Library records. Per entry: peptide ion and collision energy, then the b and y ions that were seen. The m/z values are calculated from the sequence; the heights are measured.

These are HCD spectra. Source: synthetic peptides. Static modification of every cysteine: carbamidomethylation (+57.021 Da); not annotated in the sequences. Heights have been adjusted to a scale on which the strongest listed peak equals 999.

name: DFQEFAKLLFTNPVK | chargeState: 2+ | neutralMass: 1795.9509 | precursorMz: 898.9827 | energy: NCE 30
mz	I	label
147.113	290	y1
246.181	70	y2
263.103	310	b2
343.234	999	y3
391.161	450	b3
457.277	270	y4
520.204	619	b4
530.332	30	y9++
546.790	10	b9++
558.325	280	y5
620.324	20	b10++
639.384	90	y11++
667.272	220	b5
670.848	40	b11++
703.906	120	y12++
705.393	420	y6
727.869	30	b12++
738.309	250	b6
767.935	180	y13++
776.396	40	b13++
818.477	410	y7
841.469	190	y14++
866.404	40	b7
931.561	470	y8
979.488	250	b8
1059.656	380	y9
1092.572	220	b9
1130.693	430	y10
1239.641	60	b10
1277.762	300	y11
1340.688	40	b11
1406.804	190	y12
1454.731	140	b12
1534.863	20	y13
1650.853	10	b14

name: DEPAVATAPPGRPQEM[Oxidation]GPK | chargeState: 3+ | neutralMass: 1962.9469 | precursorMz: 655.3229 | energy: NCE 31
mz	I	label
147.113	10	y1
244.166	30	y2
245.077	190	b2
301.187	30	y3
342.130	120	b3
413.167	180	b4
448.222	40	y4
512.235	80	b5
556.779	50	y10++
583.272	30	b6
605.306	909	y11++
640.824	300	y12++
691.348	500	y13++
726.867	999	y14++
755.357	10	b8
776.401	539	y15++
802.376	40	y7
811.920	250	y16++
860.446	190	y17++
1112.552	40	y10
1209.604	110	y11
1280.642	10	y12

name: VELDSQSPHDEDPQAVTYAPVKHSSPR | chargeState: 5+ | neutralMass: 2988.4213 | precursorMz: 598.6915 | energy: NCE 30
mz	I	label
229.118	569	b2
272.172	40	y2
292.151	50	y5++
342.202	50	b3
356.198	30	y6++
359.204	20	y3
414.891	30	y11+++
446.236	100	y4
447.914	30	y12+++
454.259	559	y8++
457.229	40	b4
489.778	350	y9++
546.630	90	y15+++
571.309	390	y10++
583.295	240	y5
621.833	999	y11++
671.367	410	y12++
676.784	300	b12++
706.886	390	y13++
711.390	100	y6
712.015	30	y19+++
725.310	30	b13++
744.366	40	y20+++
759.352	20	b7
770.915	20	y14++
773.377	30	y21+++
789.339	70	b14++
810.458	40	y7
819.442	30	y15++
824.858	50	b15++
845.074	40	y23+++
877.749	30	b24+++
883.416	60	y24+++
907.511	360	y8
978.548	90	y9
1141.611	40	y10
1242.659	20	y11
1352.560	60	b12

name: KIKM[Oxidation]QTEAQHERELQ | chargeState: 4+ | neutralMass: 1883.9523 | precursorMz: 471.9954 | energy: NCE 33
mz	I	label
147.076	999	y1
242.186	197	b2
259.162	42	b4++
260.160	99	y2
370.281	42	b3
406.206	253	y6++
438.236	56	b7++
470.236	42	y7++
473.755	113	b8++
505.754	211	y8++
505.900	42	y12+++
542.607	295	b13+++
545.304	267	y4
548.598	338	y13+++
570.276	225	y9++
580.302	295	b14+++
586.293	436	y14+++
620.799	267	y10++
674.347	436	y5
684.829	56	y11++
758.346	113	y12++
811.406	211	y6
813.407	84	b13++
939.464	56	y7

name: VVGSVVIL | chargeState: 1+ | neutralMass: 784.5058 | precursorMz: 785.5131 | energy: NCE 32
mz	I	label
199.144	340	b2
245.186	110	y2
256.166	140	b3
343.198	999	b4
442.266	989	b5
541.334	240	b6

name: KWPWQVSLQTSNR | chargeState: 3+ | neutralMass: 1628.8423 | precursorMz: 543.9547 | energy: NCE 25
mz	I	label
175.119	80	y1
239.124	30	y4++
289.162	30	y2
299.660	120	b4++
303.154	150	y5++
315.182	110	b2
359.696	90	y6++
363.690	330	b5++
376.194	220	y3
403.212	40	y7++
412.234	40	b3
413.224	170	b6++
452.746	40	y8++
456.740	150	b7++
477.242	769	y4
513.282	40	b8++
516.775	20	y9++
598.314	160	b4
605.300	999	y5
627.835	50	b10++
658.341	150	y11++
718.384	390	y6
726.372	430	b5
728.373	70	b12++
751.381	50	y12++
805.416	609	y7
825.441	220	b6
904.485	230	y8
912.473	200	b7
1025.557	120	b8
1032.543	20	y9

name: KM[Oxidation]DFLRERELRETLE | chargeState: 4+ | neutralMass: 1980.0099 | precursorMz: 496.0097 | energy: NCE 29
mz	I	label
148.060	444	y1
391.165	111	b3
530.958	999	y12+++
569.300	333	y13+++
618.312	888	y14+++

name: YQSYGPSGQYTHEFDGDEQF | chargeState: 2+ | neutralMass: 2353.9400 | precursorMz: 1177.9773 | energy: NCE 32
mz	I	label
166.086	120	y1
292.129	999	b2
294.145	130	y2
379.161	450	b3
696.299	60	b6
1123.433	200	y9
1224.480	110	y10
1387.544	100	y11
1498.623	40	b13
1572.624	80	y13
1756.708	100	y15
1760.719	40	b15
1813.730	90	y16

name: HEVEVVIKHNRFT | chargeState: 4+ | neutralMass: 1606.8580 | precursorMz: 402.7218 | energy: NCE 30
mz	I	label
120.066	358	y1
267.109	671	b2
337.672	597	y5++
338.866	75	y8+++
366.177	745	b3
401.720	671	y6++
458.262	701	y7++
495.220	984	b4
507.796	790	y8++
537.278	403	y4
557.330	164	y9++
594.288	313	b5
674.337	999	y5
802.432	373	y6
915.516	89	y7

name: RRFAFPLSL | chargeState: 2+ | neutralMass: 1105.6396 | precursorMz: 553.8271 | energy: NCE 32
mz	I	label
132.102	847	y1
219.134	711	y2
266.161	51	b4++
313.210	85	b2
339.695	305	b5++
388.222	999	b6++
429.271	423	y4
444.764	965	b7++
488.280	762	b8++
531.315	119	b4
576.339	68	y5
678.383	305	b5
888.520	152	b7
950.546	51	y8
975.552	51	b8

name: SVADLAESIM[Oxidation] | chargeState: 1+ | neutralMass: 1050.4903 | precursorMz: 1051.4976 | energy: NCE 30
mz	I	label
166.053	999	y1
187.108	290	b2
258.145	180	b3
279.137	450	y2
366.169	340	y3
373.172	669	b4
486.256	370	b5
495.212	230	y4
557.293	549	b6
566.249	220	y5
686.336	260	b7

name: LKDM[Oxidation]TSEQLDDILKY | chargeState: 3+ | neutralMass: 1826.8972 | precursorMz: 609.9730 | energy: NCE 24
mz	I	label
182.081	999	y1
242.186	189	b2
310.176	422	y2
346.668	33	b6++
383.703	22	y6++
411.189	122	b7++
423.260	200	y3
440.245	133	y7++
475.218	377	b8++
504.274	111	y8++
531.760	133	b9++
536.344	89	y4
568.795	22	y9++
589.274	155	b10++
605.296	89	b5
646.787	244	b11++
651.371	266	y5
692.328	78	b6
703.329	122	b12++
759.871	78	b13++
766.398	788	y6
821.371	211	b7
857.914	33	y14++
879.482	377	y7
949.430	333	b8
1007.541	89	y8
1062.514	22	b9
1136.583	22	y9
1292.568	33	b11
1405.651	33	b12
1518.736	44	b13